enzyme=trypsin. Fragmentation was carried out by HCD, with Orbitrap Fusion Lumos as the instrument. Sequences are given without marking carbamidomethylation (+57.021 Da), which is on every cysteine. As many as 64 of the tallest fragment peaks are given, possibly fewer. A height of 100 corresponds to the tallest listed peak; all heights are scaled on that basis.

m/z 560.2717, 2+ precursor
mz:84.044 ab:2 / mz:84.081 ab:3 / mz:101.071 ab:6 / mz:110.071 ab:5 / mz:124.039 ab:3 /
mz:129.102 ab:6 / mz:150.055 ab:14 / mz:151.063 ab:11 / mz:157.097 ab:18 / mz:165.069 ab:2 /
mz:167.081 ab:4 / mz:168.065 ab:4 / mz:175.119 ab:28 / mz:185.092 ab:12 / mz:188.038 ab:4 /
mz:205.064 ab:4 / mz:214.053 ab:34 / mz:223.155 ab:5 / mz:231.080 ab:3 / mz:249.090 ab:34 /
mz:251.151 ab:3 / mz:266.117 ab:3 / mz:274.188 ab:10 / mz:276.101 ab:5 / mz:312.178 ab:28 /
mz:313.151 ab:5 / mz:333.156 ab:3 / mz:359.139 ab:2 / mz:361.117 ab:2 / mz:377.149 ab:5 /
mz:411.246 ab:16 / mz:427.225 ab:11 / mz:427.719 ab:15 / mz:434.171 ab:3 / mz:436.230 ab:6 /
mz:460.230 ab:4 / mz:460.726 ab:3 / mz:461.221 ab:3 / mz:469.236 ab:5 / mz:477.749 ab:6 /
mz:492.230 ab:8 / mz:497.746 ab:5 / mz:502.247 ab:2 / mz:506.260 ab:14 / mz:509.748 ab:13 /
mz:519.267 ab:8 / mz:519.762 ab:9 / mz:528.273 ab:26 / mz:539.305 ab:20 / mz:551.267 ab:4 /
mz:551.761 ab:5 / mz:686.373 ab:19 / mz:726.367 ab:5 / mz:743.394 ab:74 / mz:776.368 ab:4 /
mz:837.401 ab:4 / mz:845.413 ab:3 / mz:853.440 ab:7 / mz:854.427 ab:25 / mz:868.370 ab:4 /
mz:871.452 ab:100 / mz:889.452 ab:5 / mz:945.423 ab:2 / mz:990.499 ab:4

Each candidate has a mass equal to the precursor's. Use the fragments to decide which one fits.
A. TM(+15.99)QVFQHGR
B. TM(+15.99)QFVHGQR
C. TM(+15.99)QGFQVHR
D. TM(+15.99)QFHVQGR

Candidate C: TM(+15.99)QGFQVHR. Match counts for b and y ions: 8 for A, 8 for B, 13 for C and 8 for D.

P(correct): 0.99
Identified fragments: 84.044 = Imm-Q-NH3; 101.071 = Imm-Q; 110.071 = Imm-H; 175.119 = y1+; 185.092 = b2-CH4SO+; 231.080 = b2-H2O+; 249.090 = b2+; 276.101 = M(+15.99)Q internal; 312.178 = y2+; 313.151 = b3-CH4SO+; 333.156 = QGF internal; 359.139 = b3-H2O+; 377.149 = b3+; 411.246 = y3+; 427.719 = y7-NH3++; 434.171 = b4+; 436.230 = y7++; 477.749 = y8-CH4SO++; 509.748 = y8++; 528.273 = prec-CH4SO++; 539.305 = y4+; 551.267 = prec-H2O++; 551.761 = prec-NH3++; 686.373 = y5+; 726.367 = y6-NH3+; 743.394 = y6+; 854.427 = y7-NH3+; 871.452 = y7+; 945.423 = b8+